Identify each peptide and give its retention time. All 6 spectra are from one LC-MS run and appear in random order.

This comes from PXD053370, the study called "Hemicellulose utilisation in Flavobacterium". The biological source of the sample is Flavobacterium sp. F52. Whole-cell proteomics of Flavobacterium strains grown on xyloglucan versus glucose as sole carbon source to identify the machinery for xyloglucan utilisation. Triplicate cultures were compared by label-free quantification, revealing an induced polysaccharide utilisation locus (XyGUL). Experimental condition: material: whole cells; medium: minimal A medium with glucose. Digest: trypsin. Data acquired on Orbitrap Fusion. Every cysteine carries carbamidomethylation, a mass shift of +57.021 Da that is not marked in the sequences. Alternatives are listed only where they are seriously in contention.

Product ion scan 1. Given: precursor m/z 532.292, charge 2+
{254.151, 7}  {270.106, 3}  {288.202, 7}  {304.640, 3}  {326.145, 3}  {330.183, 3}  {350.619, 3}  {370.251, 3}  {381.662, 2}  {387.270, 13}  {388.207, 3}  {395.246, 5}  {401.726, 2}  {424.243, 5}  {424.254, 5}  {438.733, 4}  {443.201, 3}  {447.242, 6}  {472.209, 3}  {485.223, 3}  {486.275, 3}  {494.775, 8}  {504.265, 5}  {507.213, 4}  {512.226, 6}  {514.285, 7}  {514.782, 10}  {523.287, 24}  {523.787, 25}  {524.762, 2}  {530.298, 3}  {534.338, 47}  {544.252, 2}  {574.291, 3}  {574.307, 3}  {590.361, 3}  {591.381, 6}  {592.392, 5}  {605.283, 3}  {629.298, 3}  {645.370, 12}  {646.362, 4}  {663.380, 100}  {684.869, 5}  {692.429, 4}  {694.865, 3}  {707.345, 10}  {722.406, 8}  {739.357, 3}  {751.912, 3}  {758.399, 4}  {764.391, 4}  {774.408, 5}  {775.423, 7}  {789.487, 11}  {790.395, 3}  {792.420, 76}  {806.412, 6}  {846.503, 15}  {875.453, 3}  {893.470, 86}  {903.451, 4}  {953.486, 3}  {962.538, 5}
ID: GLTEEFVLR, probability 99%
Peak assignments:
{254.151, 7}[b3-18]  {270.106, 3}[?]  {288.202, 7}[y2]  {304.640, 3}[?]  {326.145, 3}[?]  {330.183, 3}[?]  {350.619, 3}[?]  {370.251, 3}[?]  {381.662, 2}[?]  {387.270, 13}[y3]  {388.207, 3}[?]  {395.246, 5}[?]  {401.726, 2}[?]  {424.243, 5}[?]  {424.254, 5}[?]  {438.733, 4}[?]  {443.201, 3}[?]  {447.242, 6}[y7^2]  {472.209, 3}[?]  {485.223, 3}[?]  {486.275, 3}[?]  {494.775, 8}[y8-18^2]  {504.265, 5}[?]  {507.213, 4}[?]  {512.226, 6}[?]  {514.285, 7}[?]  {514.782, 10}[?]  {523.287, 24}[p-18^2]  {523.787, 25}[p-18^2+i]  {524.762, 2}[?]  {530.298, 3}[?]  {534.338, 47}[y4]  {544.252, 2}[?]  {574.291, 3}[?]  {574.307, 3}[?]  {590.361, 3}[?]  {591.381, 6}[?]  {592.392, 5}[?]  {605.283, 3}[?]  {629.298, 3}[?]  {645.370, 12}[y5-18]  {646.362, 4}[?]  {663.380, 100}[y5]  {684.869, 5}[?]  {692.429, 4}[?]  {694.865, 3}[?]  {707.345, 10}[?]  {722.406, 8}[?]  {739.357, 3}[?]  {751.912, 3}[?]  {758.399, 4}[?]  {764.391, 4}[?]  {774.408, 5}[y6-18]  {775.423, 7}[?]  {789.487, 11}[?]  {790.395, 3}[?]  {792.420, 76}[y6]  {806.412, 6}[?]  {846.503, 15}[?]  {875.453, 3}[y7-18]  {893.470, 86}[y7]  {903.451, 4}[?]  {953.486, 3}[?]  {962.538, 5}[?]
Probable co-eluting peptide: TDGPTFAILK (2+), giving 591.38 [y5] | 692.43 [y6] | 789.49 [y7] | 846.50 [y8]
Recorded at 34.5 min

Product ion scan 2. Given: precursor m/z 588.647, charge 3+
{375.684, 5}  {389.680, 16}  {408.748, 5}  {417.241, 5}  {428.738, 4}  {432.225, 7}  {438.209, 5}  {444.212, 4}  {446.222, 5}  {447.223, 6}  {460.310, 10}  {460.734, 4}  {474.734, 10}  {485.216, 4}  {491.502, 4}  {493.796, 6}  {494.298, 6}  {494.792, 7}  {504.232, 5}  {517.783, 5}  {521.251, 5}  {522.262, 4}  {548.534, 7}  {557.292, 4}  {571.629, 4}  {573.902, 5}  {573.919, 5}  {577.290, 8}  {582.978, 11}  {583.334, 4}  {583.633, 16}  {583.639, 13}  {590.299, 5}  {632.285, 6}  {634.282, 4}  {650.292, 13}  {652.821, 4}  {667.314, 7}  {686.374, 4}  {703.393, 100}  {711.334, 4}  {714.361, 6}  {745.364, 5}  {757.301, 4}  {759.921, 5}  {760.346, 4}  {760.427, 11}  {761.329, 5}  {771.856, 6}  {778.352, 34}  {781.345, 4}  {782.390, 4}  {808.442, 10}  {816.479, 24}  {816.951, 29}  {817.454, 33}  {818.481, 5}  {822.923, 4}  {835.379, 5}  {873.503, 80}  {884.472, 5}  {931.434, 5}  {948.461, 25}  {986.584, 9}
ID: MNKFEQLGLNESLLK, probability 99%
Peak assignments:
{375.684, 5}[?]  {389.680, 16}[b6^2]  {408.748, 5}[y7^2]  {417.241, 5}[?]  {428.738, 4}[y8-17^2]  {432.225, 7}[?]  {438.209, 5}[?]  {444.212, 4}[?]  {446.222, 5}[b7^2]  {447.223, 6}[?]  {460.310, 10}[y4]  {460.734, 4}[?]  {474.734, 10}[b8^2]  {485.216, 4}[?]  {491.502, 4}[?]  {493.796, 6}[y9^2]  {494.298, 6}[y9^2+i]  {494.792, 7}[?]  {504.232, 5}[b4-17]  {517.783, 5}[?]  {521.251, 5}[b4]  {522.262, 4}[b9-18^2]  {548.534, 7}[?]  {557.292, 4}[?]  {571.629, 4}[?]  {573.902, 5}[?]  {573.919, 5}[?]  {577.290, 8}[?]  {582.978, 11}[p-17^3]  {583.334, 4}[?]  {583.633, 16}[?]  {583.639, 13}[?]  {590.299, 5}[?]  {632.285, 6}[b5-18]  {634.282, 4}[?]  {650.292, 13}[b5]  {652.821, 4}[b11^2]  {667.314, 7}[?]  {686.374, 4}[y6-17]  {703.393, 100}[y6]  {711.334, 4}[?]  {714.361, 6}[?]  {745.364, 5}[?]  {757.301, 4}[?]  {759.921, 5}[y13^2]  {760.346, 4}[b6-18]  {760.427, 11}[?]  {761.329, 5}[b6-17]  {771.856, 6}[?]  {778.352, 34}[b6]  {781.345, 4}[?]  {782.390, 4}[?]  {808.442, 10}[y14-17^2]  {816.479, 24}[y7]  {816.951, 29}[y14^2]  {817.454, 33}[y14^2+i]  {818.481, 5}[?]  {822.923, 4}[?]  {835.379, 5}[?]  {873.503, 80}[y8]  {884.472, 5}[?]  {931.434, 5}[b8-17]  {948.461, 25}[b8]  {986.584, 9}[y9]
Recorded at 36.7 min

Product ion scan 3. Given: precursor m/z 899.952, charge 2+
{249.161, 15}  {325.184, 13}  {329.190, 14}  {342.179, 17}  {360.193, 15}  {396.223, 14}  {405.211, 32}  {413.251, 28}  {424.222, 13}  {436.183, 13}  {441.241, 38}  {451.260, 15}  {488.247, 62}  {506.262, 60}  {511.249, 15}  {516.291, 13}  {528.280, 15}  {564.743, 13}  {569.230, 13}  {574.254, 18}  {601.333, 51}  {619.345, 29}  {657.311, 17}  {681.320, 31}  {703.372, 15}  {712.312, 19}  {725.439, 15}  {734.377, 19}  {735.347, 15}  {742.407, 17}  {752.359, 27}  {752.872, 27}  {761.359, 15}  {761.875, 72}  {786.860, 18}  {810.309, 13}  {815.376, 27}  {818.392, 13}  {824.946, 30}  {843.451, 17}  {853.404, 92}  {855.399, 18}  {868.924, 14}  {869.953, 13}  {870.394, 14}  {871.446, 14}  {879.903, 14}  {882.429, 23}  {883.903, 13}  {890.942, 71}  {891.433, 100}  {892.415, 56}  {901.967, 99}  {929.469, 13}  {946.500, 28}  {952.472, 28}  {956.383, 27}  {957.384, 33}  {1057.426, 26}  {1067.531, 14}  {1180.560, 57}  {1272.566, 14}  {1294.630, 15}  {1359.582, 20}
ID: YIQTINNVTADDIYR, probability 99%
Peak assignments:
{249.161, 15}[a2]  {325.184, 13}[?]  {329.190, 14}[?]  {342.179, 17}[int(INN)]  {360.193, 15}[?]  {396.223, 14}[?]  {405.211, 32}[b3]  {413.251, 28}[?]  {424.222, 13}[?]  {436.183, 13}[?]  {441.241, 38}[?]  {451.260, 15}[?]  {488.247, 62}[b4-18]  {506.262, 60}[b4]  {511.249, 15}[?]  {516.291, 13}[?]  {528.280, 15}[?]  {564.743, 13}[?]  {569.230, 13}[?]  {574.254, 18}[?]  {601.333, 51}[b5-18]  {619.345, 29}[b5]  {657.311, 17}[?]  {681.320, 31}[y5]  {703.372, 15}[?]  {712.312, 19}[?]  {725.439, 15}[?]  {734.377, 19}[?]  {735.347, 15}[?]  {742.407, 17}[?]  {752.359, 27}[y6]  {752.872, 27}[y13-18^2]  {761.359, 15}[?]  {761.875, 72}[y13^2]  {786.860, 18}[?]  {810.309, 13}[?]  {815.376, 27}[?]  {818.392, 13}[?]  {824.946, 30}[?]  {843.451, 17}[?]  {853.404, 92}[y7]  {855.399, 18}[?]  {868.924, 14}[?]  {869.953, 13}[?]  {870.394, 14}[?]  {871.446, 14}[?]  {879.903, 14}[?]  {882.429, 23}[?]  {883.903, 13}[?]  {890.942, 71}[p-18^2]  {891.433, 100}[p-17^2]  {892.415, 56}[?]  {901.967, 99}[?]  {929.469, 13}[b8-17]  {946.500, 28}[b8]  {952.472, 28}[y8]  {956.383, 27}[?]  {957.384, 33}[?]  {1057.426, 26}[?]  {1067.531, 14}[?]  {1180.560, 57}[y10]  {1272.566, 14}[?]  {1294.630, 15}[?]  {1359.582, 20}[?]
Recorded at 32.3 min

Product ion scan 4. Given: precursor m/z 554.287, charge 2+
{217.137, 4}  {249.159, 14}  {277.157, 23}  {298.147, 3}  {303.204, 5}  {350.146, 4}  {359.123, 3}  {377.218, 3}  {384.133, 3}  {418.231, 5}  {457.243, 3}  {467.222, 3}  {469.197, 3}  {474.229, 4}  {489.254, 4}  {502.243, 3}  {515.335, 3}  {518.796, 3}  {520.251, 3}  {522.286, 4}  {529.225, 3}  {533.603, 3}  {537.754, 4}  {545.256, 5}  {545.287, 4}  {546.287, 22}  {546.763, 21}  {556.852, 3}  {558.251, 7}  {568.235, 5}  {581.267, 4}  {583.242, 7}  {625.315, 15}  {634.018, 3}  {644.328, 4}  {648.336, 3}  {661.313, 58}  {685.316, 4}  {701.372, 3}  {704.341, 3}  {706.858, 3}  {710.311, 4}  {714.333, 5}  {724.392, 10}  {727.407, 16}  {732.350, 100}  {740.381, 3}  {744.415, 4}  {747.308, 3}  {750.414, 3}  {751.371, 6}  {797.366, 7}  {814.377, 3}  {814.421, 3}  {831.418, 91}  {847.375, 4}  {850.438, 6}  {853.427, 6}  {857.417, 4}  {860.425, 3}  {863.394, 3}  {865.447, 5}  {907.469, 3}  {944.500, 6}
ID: YIVALDEER, probability 85% / YIVADLEER, probability 15%
Peak assignments under the best match:
{217.137, 4}[?]  {249.159, 14}[a2]  {277.157, 23}[b2]  {298.147, 3}[?]  {303.204, 5}[?]  {350.146, 4}[?]  {359.123, 3}[?]  {377.218, 3}[?]  {384.133, 3}[?]  {418.231, 5}[?]  {457.243, 3}[?]  {467.222, 3}[?]  {469.197, 3}[?]  {474.229, 4}[?]  {489.254, 4}[?]  {502.243, 3}[?]  {515.335, 3}[?]  {518.796, 3}[?]  {520.251, 3}[?]  {522.286, 4}[?]  {529.225, 3}[?]  {533.603, 3}[?]  {537.754, 4}[?]  {545.256, 5}[?]  {545.287, 4}[?]  {546.287, 22}[?]  {546.763, 21}[?]  {556.852, 3}[?]  {558.251, 7}[?]  {568.235, 5}[?]  {581.267, 4}[?]  {583.242, 7}[?]  {625.315, 15}[?]  {634.018, 3}[?]  {644.328, 4}[?]  {648.336, 3}[?]  {661.313, 58}[y5]  {685.316, 4}[?]  {701.372, 3}[?]  {704.341, 3}[?]  {706.858, 3}[?]  {710.311, 4}[?]  {714.333, 5}[y6-18]  {724.392, 10}[?]  {727.407, 16}[?]  {732.350, 100}[y6]  {740.381, 3}[?]  {744.415, 4}[?]  {747.308, 3}[?]  {750.414, 3}[?]  {751.371, 6}[?]  {797.366, 7}[?]  {814.377, 3}[?]  {814.421, 3}[?]  {831.418, 91}[y7]  {847.375, 4}[?]  {850.438, 6}[?]  {853.427, 6}[?]  {857.417, 4}[?]  {860.425, 3}[?]  {863.394, 3}[?]  {865.447, 5}[?]  {907.469, 3}[?]  {944.500, 6}[y8]
Recorded at 20.3 min

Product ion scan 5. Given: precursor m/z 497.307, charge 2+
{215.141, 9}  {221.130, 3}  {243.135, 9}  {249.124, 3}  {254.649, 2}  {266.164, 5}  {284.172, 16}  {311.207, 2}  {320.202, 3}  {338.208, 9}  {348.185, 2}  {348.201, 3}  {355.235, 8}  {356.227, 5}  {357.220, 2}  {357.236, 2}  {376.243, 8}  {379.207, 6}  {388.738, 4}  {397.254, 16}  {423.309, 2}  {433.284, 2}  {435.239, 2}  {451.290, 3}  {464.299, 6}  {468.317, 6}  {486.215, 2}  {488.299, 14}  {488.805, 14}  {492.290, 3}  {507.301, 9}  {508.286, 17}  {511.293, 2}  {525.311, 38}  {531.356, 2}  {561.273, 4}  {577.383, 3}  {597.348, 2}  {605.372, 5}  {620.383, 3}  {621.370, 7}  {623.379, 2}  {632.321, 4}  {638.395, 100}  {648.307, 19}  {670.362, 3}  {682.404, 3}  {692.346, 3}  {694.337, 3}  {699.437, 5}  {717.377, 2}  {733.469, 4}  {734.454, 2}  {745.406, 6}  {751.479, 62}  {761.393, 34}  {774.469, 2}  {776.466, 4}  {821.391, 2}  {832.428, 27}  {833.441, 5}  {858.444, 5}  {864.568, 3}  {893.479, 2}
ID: ELIIQLHK, probability 99%
Peak assignments:
{215.141, 9}[a2]  {221.130, 3}[?]  {243.135, 9}[b2]  {249.124, 3}[?]  {254.649, 2}[y4-17^2]  {266.164, 5}[?]  {284.172, 16}[y2]  {311.207, 2}[?]  {320.202, 3}[?]  {338.208, 9}[b3-18]  {348.185, 2}[?]  {348.201, 3}[?]  {355.235, 8}[int(IIQ)]  {356.227, 5}[?]  {357.220, 2}[?]  {357.236, 2}[?]  {376.243, 8}[y6^2]  {379.207, 6}[int(QLH)]  {388.738, 4}[?]  {397.254, 16}[y3]  {423.309, 2}[?]  {433.284, 2}[?]  {435.239, 2}[?]  {451.290, 3}[b4-18]  {464.299, 6}[?]  {468.317, 6}[int(LIIQ)]  {486.215, 2}[?]  {488.299, 14}[p-18^2]  {488.805, 14}[p-18^2+i]  {492.290, 3}[int(IQLH)]  {507.301, 9}[y4-18]  {508.286, 17}[y4-17]  {511.293, 2}[?]  {525.311, 38}[y4]  {531.356, 2}[?]  {561.273, 4}[?]  {577.383, 3}[?]  {597.348, 2}[?]  {605.372, 5}[?]  {620.383, 3}[?]  {621.370, 7}[y5-17]  {623.379, 2}[?]  {632.321, 4}[?]  {638.395, 100}[y5]  {648.307, 19}[?]  {670.362, 3}[?]  {682.404, 3}[?]  {692.346, 3}[?]  {694.337, 3}[?]  {699.437, 5}[?]  {717.377, 2}[?]  {733.469, 4}[?]  {734.454, 2}[y6-17]  {745.406, 6}[?]  {751.479, 62}[y6]  {761.393, 34}[?]  {774.469, 2}[?]  {776.466, 4}[?]  {821.391, 2}[?]  {832.428, 27}[?]  {833.441, 5}[?]  {858.444, 5}[?]  {864.568, 3}[y7]  {893.479, 2}[?]
Recorded at 26.6 min

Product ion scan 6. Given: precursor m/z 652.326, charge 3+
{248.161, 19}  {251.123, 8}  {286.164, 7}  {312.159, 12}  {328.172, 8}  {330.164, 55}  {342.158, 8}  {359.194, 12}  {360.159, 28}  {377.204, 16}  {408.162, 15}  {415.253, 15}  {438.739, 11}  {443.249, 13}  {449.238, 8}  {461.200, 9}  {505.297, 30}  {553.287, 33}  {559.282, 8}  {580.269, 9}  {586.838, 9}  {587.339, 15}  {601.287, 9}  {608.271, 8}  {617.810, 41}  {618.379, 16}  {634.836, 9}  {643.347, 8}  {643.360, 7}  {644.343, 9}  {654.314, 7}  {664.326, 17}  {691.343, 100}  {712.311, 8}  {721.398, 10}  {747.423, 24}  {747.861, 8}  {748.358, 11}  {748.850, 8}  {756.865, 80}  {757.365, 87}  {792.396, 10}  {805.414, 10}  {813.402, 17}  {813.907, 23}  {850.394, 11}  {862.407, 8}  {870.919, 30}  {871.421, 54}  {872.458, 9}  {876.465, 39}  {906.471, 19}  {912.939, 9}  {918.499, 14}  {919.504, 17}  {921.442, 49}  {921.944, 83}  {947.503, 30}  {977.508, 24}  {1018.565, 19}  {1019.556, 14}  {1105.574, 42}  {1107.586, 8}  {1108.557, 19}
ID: ITDIMFEGTAEELKETK, probability 99%
Peak assignments:
{248.161, 19}[y2]  {251.123, 8}[?]  {286.164, 7}[?]  {312.159, 12}[?]  {328.172, 8}[?]  {330.164, 55}[b3]  {342.158, 8}[?]  {359.194, 12}[y3-18]  {360.159, 28}[int(DIM)]  {377.204, 16}[y3]  {408.162, 15}[?]  {415.253, 15}[a4]  {438.739, 11}[y7^2]  {443.249, 13}[b4]  {449.238, 8}[?]  {461.200, 9}[?]  {505.297, 30}[y4]  {553.287, 33}[y10^2]  {559.282, 8}[?]  {580.269, 9}[?]  {586.838, 9}[?]  {587.339, 15}[?]  {601.287, 9}[?]  {608.271, 8}[?]  {617.810, 41}[y11^2]  {618.379, 16}[y5]  {634.836, 9}[?]  {643.347, 8}[?]  {643.360, 7}[?]  {644.343, 9}[?]  {654.314, 7}[?]  {664.326, 17}[?]  {691.343, 100}[y12^2]  {712.311, 8}[?]  {721.398, 10}[?]  {747.423, 24}[y6]  {747.861, 8}[y13-18^2]  {748.358, 11}[y13-17^2]  {748.850, 8}[?]  {756.865, 80}[y13^2]  {757.365, 87}[y13^2+i]  {792.396, 10}[?]  {805.414, 10}[?]  {813.402, 17}[y14^2]  {813.907, 23}[y14^2+i]  {850.394, 11}[b7]  {862.407, 8}[y15-17^2]  {870.919, 30}[y15^2]  {871.421, 54}[y15^2+i]  {872.458, 9}[?]  {876.465, 39}[y7]  {906.471, 19}[?]  {912.939, 9}[y16-17^2]  {918.499, 14}[?]  {919.504, 17}[?]  {921.442, 49}[y16^2]  {921.944, 83}[y16^2+i]  {947.503, 30}[y8]  {977.508, 24}[?]  {1018.565, 19}[?]  {1019.556, 14}[?]  {1105.574, 42}[y10]  {1107.586, 8}[?]  {1108.557, 19}[?]
Recorded at 34.6 min